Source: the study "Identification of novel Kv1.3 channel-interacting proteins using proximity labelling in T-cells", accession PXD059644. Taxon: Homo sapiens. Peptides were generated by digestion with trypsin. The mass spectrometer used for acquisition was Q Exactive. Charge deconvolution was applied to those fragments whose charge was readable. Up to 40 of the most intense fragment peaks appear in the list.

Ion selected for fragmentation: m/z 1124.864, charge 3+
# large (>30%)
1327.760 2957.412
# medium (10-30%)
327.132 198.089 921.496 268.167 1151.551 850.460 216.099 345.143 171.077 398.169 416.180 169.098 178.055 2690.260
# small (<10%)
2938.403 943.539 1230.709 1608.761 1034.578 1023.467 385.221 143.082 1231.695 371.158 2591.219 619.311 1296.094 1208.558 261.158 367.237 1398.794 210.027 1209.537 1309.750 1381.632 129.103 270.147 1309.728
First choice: unidentified
Observed mass: 3371.570 Da